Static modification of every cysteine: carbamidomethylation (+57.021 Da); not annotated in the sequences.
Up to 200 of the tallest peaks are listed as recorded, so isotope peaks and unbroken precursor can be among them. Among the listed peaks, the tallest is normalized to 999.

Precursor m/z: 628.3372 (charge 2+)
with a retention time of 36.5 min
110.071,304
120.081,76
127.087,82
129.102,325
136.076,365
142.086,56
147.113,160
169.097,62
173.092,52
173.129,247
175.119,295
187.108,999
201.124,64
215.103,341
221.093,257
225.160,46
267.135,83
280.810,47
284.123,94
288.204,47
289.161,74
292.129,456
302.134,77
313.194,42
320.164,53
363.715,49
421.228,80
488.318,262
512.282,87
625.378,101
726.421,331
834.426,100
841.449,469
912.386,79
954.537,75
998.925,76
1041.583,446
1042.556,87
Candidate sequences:
#1 DVSLDTHTVLR [firm, 99%]
Monoisotopic mass: 1254.6568 Da
Error: +2.4 ppm
Matched intensity: 64%
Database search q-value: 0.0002
Neutral mass: 1254.660 Da
What each peak is:
immonium H: 110.071
int SL-28: 173.129
y1: 175.119
a2: 187.108
int SL: 201.124
b2: 215.103
b3-18: 284.123
y2: 288.204
b3: 302.134
y5(2+): 313.194
y6(2+): 363.715
y7(2+): 421.228
y4: 488.318
y9-18(2+): 512.282
y5: 625.378
y6: 726.421
y7: 841.449
y8: 954.537
y9: 1041.583

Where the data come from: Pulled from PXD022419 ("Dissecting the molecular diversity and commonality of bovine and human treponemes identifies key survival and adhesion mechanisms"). The protease here was trypsin. Acquired on Q Exactive.